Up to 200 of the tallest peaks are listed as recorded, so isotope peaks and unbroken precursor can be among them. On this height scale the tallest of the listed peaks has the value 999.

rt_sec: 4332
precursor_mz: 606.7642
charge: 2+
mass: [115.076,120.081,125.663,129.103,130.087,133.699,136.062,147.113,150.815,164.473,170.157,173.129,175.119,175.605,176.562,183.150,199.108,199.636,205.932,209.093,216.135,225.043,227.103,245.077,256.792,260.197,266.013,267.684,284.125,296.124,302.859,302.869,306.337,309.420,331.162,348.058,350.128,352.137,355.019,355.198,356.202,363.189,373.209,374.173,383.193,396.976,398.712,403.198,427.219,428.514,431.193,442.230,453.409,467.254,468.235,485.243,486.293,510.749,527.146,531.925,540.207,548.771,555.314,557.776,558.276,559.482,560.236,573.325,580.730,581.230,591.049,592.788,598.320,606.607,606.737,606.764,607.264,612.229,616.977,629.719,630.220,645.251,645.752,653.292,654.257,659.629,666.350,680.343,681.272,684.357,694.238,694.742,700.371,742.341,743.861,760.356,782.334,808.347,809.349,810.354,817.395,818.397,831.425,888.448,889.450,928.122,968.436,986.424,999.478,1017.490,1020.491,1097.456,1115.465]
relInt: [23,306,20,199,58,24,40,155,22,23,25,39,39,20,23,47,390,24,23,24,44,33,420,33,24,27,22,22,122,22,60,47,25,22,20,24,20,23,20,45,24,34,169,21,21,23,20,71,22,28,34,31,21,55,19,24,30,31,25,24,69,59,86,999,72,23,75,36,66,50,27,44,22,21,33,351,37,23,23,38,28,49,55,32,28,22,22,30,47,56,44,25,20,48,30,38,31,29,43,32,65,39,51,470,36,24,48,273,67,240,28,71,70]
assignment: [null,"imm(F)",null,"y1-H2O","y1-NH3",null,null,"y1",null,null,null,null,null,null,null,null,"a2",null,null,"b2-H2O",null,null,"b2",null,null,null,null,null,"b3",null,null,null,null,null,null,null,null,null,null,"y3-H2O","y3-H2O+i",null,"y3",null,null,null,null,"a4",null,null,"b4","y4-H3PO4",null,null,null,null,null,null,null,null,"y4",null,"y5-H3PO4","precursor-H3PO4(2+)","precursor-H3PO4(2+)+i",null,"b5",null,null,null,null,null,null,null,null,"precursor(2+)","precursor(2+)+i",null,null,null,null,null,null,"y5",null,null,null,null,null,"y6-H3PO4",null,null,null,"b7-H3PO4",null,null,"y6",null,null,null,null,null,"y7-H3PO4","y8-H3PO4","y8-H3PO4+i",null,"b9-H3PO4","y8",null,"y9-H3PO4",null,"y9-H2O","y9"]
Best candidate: PEGFEIS(+79.97)PEK
Match confidence: 0.99
Lower-ranked matches: n/a
Mods: phosphorylation on S7 | Chemical formula: C51H78N11O21P | Calculated mass: 1211.5111 Da | Share of listed intensity explained: 67% | From protein: Protein piccolo (PCLO, Q9Y6V0) | Location: 1867-1876 | Taxon: Homo sapiens | Precursor neutral mass: 1211.514 Da | Peptide ends: one end was not made by the enzyme

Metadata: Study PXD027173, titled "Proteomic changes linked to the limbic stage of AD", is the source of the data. Organism(s): Homo sapiens. Conditions of this sample: material: brain tissue, entorhinal cortex; clinical group: Alzheimer's disease (Braak stage III-IV); extract: Fe(III)-IMAC phosphopeptide enrichment. Enzyme: trypsin. Fragmentation was carried out by HCD, with Q Exactive HF as the instrument.